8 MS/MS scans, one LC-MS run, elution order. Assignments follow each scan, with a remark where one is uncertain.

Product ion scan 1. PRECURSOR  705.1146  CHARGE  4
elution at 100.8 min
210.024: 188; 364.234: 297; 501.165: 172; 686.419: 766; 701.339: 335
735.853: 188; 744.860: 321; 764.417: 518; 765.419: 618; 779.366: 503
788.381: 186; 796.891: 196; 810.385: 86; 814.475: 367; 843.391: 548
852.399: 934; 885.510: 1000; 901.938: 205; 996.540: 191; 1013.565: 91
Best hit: IIHLEQQHEGSESSQVQAQGQLLQK picked at isotope +2 (90%)
Peaks accounted for: b3+ (364.234); y6+ (686.419); b12++ (701.339); b13-H2O++ (735.853); b13++ (744.860); b14-H2O++ (779.366); b14++ (788.381); y7+ (814.475); b15-H2O++ (843.391); b15++ (852.399); y8+ (885.510); b16++ (901.938); y9-NH3+ (996.540); y9+ (1013.565)

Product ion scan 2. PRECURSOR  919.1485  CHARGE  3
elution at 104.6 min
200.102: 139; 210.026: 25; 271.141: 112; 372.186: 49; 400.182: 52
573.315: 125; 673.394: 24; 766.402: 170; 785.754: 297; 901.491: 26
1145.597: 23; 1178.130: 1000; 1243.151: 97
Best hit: GAAAEPQTIDRLPPAQAEQHSQAVLR picked at isotope +1 (30%); or GAAAEPQTLDRLPPAQAEQHSQAVLR picked at isotope +1 (30%)
Leucine and isoleucine cannot be told apart here.
Peaks accounted for under the best match: b3+ (200.102); b4+ (271.141); a5+ (372.186); b5+ (400.182); y6+ (673.394); y14++ (766.402); y21++ (1178.130)

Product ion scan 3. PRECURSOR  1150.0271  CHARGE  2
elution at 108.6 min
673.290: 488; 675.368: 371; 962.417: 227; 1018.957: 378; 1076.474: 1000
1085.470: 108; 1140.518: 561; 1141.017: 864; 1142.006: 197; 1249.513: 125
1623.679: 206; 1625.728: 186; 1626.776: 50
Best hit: TREGNDFYHEMKDSNVLDK picked at isotope +1 (90%)
Peaks accounted for: b6+ (673.290); y6+ (675.368); b16++ (962.417); b17++ (1018.957); b18++ (1076.474); p-H2O++ (1140.518); p-NH3++ (1141.017); b10+ (1249.513); b13+ (1623.679)

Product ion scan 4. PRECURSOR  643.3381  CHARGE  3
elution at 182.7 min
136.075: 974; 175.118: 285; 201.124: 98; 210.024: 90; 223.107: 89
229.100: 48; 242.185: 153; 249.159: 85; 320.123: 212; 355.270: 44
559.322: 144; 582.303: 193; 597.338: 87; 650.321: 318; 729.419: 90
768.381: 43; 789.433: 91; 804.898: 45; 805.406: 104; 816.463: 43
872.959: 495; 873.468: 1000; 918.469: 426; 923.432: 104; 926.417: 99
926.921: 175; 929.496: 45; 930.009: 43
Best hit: HVEGNIFGSIGSGLAIEAR picked at isotope +1 (90%)
Peaks accounted for: y1+ (175.118); y5+ (559.322); b6+ (650.321); y7+ (729.419); b16-NH3++ (768.381); y8+ (816.463); y9+ (873.468); b9-H2O+ (923.432)

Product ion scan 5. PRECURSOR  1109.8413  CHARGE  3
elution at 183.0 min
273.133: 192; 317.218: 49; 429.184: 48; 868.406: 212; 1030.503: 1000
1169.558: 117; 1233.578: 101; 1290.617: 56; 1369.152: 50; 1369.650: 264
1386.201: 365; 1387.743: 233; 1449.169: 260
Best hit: NWQC(+57.02)GTLQYDPNLPERLDASYIAEDNSR picked at isotope +2 (50%); or N(+0.98)WQC(+57.02)GTLQYDPNLPERLDASYIAEDNSR picked at isotope +1 (5%)
Either deamidation, or the instrument picked a heavier isotope.
Peaks accounted for under the best match: a2+ (273.133); b3+ (429.184); y15++ (868.406); y18++ (1030.503); y20++ (1169.558); y21++ (1233.578); y24++ (1369.152); y24++ isotope (1369.650); y25++ (1449.169)

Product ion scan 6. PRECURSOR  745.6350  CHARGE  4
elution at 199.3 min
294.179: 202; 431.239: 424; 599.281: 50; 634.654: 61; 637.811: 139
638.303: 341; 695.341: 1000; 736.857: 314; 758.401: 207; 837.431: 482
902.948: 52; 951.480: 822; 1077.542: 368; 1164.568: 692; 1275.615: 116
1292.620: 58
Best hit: AGGFLFLSGQVPMSAGGEVVRGDIQTQTR picked at isotope +1 (60%)
Peaks accounted for: y18+++ (634.654); y14++ (758.401); y16++ (837.431); y17++ (902.948); y18++ (951.480)

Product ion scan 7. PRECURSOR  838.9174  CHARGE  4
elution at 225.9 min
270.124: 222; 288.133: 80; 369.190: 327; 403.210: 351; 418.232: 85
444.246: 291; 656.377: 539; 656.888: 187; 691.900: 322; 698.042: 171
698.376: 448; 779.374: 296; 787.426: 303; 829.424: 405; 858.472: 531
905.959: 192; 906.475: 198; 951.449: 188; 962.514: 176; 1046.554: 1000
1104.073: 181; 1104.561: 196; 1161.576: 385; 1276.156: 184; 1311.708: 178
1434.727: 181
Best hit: WTVVDEADLDDPAIETWLDKIKDTHPEAK picked at isotope +2 (90%)
Peaks accounted for: b2-H2O+ (270.124); b2+ (288.133); b3-H2O+ (369.190); y4+ (444.246); y18+++ (698.042); y18+++ isotope (698.376); y7-H2O+ (779.374); y15++ (905.959); y16++ (962.514); y18++ (1046.554); y19++ (1104.073); y20++ (1161.576)

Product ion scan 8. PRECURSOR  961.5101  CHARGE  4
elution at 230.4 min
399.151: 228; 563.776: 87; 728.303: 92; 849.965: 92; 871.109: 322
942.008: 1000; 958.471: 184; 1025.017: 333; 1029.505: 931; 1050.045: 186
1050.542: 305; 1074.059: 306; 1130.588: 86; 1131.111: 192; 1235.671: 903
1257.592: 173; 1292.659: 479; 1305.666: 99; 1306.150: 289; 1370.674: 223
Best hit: TEVHYGSALAPMLPILVSNDGRLLPQTFEGGTLQSK picked at isotope +3 (60%)
Peaks accounted for: b11++ (563.776); b9+ (958.471); b10+ (1029.505); y20++ (1074.059); y21++ (1130.588); y23++ (1235.671); b12+ (1257.592); y12+ (1292.659); b13+ (1370.674)

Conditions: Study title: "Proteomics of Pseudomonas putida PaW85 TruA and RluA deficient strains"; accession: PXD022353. Species: Pseudomonas putida KT2440. Sample details: strain: PaW85 (KT2440 isogenic); material: whole cells; genotype: truA deletion; medium: M9 glucose + casamino acids; time: mid-log phase. Enzyme used for proteolysis: trypsin. Instrument of acquisition: LTQ Orbitrap XL.